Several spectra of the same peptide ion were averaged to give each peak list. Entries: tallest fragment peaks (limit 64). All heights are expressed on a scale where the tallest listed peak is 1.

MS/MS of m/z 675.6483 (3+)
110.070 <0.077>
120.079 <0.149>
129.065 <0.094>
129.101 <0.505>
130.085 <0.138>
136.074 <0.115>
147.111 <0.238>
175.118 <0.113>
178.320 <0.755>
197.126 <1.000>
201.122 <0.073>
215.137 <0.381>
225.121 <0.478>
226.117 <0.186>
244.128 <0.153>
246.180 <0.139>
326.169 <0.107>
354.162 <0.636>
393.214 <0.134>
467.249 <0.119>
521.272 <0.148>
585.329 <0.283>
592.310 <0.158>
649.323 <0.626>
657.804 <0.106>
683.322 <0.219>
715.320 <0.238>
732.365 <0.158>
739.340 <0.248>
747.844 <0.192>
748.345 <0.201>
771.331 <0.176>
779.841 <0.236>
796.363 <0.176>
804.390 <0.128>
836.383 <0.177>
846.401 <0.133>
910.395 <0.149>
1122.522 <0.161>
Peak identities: [(147.11, "y1"), (246.18, "y2"), (393.21, "y3"), (521.27, "y4"), (592.31, "y5"), (649.32, "y6"), (796.36, "y7"), (910.40, "y8"), (657.80, "y11^2"), (715.32, "y12^2"), (779.84, "y13^2"), (836.38, "y14^2"), (225.12, "b2"), (354.16, "b3"), (467.25, "b4"), (129.10, "y1-H2O"), (130.09, "y1-NH3"), (585.33, "y6-CH4SO"), (732.37, "y7-CH4SO"), (846.40, "y8-CH4SO"), (1122.52, "y10-CH4SO"), (683.32, "y12-CH4SO^2"), (747.84, "y13-CH4SO^2"), (771.33, "y13-NH3^2"), (804.39, "y14-CH4SO^2"), (197.13, "a2"), (326.17, "a3"), (129.07, "int(GA)"), (244.13, "int(DK)"), (120.08, "Imm-F"), (748.35, "y13-CH4SO^2+i")]
Potential peptides:
  E[Glu->pyro-Glu]IELEDKFENM[Oxidation]GAQM[Oxidation]VK (confidence 99%)
Mods: cyclisation to pyroglutamate on E1, oxidation on M11 and oxidation on M15; Formula: C86H137N21O31S2; Monoisotopic mass: 2023.9231 Da; From protein: Chaperonin GroEL (groEL, P0A6F5); Residues: 59-75; Organism: Escherichia coli; Residues the ladder does not order: E1-I2, K7-E9

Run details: This one is from Escherichia coli. Fragmentation: HCD.